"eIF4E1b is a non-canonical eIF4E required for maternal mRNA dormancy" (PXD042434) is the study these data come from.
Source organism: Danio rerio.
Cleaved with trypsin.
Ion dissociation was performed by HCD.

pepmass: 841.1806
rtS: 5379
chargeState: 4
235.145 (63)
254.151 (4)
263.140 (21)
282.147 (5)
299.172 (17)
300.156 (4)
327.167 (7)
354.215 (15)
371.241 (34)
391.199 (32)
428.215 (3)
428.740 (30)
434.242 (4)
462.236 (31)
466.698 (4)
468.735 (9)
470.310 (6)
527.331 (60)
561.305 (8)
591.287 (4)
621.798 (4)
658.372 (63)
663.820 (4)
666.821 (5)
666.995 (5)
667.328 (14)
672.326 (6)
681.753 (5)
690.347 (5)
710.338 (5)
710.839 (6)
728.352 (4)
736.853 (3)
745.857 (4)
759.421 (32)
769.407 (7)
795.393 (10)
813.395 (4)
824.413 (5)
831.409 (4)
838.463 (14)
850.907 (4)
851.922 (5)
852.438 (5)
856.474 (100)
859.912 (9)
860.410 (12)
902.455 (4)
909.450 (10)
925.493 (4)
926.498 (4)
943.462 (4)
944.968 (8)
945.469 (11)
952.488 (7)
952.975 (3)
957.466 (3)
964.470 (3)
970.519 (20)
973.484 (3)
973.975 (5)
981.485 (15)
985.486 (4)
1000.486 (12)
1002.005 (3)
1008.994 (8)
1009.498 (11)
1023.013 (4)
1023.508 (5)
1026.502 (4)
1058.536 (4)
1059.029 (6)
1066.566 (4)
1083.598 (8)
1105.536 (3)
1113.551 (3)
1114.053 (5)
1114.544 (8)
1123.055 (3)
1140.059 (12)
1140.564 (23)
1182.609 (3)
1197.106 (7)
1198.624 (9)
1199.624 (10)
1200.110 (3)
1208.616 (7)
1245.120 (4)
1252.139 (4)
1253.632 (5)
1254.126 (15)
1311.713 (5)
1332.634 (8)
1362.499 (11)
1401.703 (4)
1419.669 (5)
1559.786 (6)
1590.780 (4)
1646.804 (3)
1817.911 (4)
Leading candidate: YVQAVEGLSPVHEQHQTFLDLNPTMGVPVR
Confidence: secure
Chemical formula: C150H233N41O45S
Share of listed intensity explained: 64%
Bond coverage: 15 of 29
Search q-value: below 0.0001
Protein: Lysosome membrane protein 2 isoform X1 (scarb2b, A0A2R8Q7M1)
Position in protein: 357-386
Stretches of unproven order: Y1-V2, G7-F18, P28-R30
Fragment assignments: 235.145 [a2] | 254.151 [internal GVP] | 263.140 [b2] | 282.147 [internal AVE-H2O] | 299.172 [internal VQA] | 300.156 [internal AVE] | 354.215 [y3-NH3] | 371.241 [y3] | 391.199 [b3] | 428.215 [internal QAVE] | 428.740 [y8++] | 434.242 [a4] | 462.236 [b4] | 470.310 [y4] | 527.331 [y5] | 561.305 [b5] | 591.287 [internal PVHEQ] | 658.372 [y6] | 690.347 [b6] | 728.352 [internal PVHEQH] | 759.421 [y7] | 838.463 [y8-H2O] | 856.474 [y8] | 943.462 [b17-H2O++] | 970.519 [y9] | 1066.566 [y10-NH3] | 1083.598 [y10] | 1140.059 [b20++] | 1140.564 [b20++ iso1] | 1198.624 [y11] | 1199.624 [y11 iso1] | 1245.120 [b22-NH3++] | 1253.632 [b22++] | 1254.126 [b22++ iso1] | 1311.713 [y12]